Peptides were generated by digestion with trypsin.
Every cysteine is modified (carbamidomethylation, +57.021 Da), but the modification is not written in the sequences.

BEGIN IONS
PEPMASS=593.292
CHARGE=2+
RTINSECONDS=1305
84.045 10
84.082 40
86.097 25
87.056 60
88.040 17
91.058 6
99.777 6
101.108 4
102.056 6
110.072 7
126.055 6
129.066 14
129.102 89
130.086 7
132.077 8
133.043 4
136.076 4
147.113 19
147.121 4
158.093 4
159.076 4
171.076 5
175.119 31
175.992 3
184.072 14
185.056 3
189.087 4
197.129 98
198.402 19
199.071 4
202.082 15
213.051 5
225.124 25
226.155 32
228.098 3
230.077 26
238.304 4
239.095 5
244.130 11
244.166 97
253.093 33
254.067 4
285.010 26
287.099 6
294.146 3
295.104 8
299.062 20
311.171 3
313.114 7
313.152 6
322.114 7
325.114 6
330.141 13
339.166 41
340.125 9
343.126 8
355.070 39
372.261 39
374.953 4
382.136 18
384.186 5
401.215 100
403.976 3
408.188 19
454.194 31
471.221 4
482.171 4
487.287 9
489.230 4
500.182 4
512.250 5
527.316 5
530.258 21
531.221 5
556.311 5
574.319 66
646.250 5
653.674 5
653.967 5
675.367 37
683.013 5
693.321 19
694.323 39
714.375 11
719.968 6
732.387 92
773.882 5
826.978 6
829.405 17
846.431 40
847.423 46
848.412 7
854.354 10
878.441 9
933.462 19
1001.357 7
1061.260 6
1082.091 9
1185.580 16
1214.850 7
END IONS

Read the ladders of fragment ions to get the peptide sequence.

Precursor m/z 593.292, charge 2+, neutral mass 1184.569 Da.

Starting from water plus a proton (19.018), the y series reads from the C-terminus:
y1 147.113: +128.095 = K
y2 244.166: +97.053 = P
y3 372.261: +128.095 = K
y4 487.287: +115.026 = D
y5 574.319: +87.032 = S
y6 675.367: +101.048 = T
y7 732.387: +57.020 = G
y8 847.423: +115.036 = D
MH+ - last y ion: 338.15 = an open gap

b-ion series, N-terminus onward, starting at 1.007 (a proton):
b? 225.124: +224.117 = an open gap
b? 339.166: +114.042 = N
b? 454.194: +115.028 = D

So far the sequence reads (224.117 Da)NDGTSDKPK, with masses in place of the unread parts.

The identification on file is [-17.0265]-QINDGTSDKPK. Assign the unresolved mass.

The gap of 224.117 is [-17.0265]-QI, calculated 224.116.
Total: 1184.567 Da calculated, 1184.569 Da from the precursor.

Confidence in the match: 99%
Fragment ions:
a1	84.045
Imm-K-NH3	84.082
Imm-L/I	86.097
Imm-N	87.056
Imm-D	88.040
Imm-K	101.108
y1-H2O	129.102
y1-NH3	130.086
y1	147.113
a2	197.129
b2	225.124
y2-H2O	226.155
y2	244.166
internal-NDG	287.099
a3	311.171
b3	339.166
y3	372.261
b4	454.194
y4	487.287
y5-H2O	556.311
y5	574.319
y6	675.367
y7-H2O	714.375
y7	732.387
y8-H2O	829.405
y8	847.423
parent	1185.580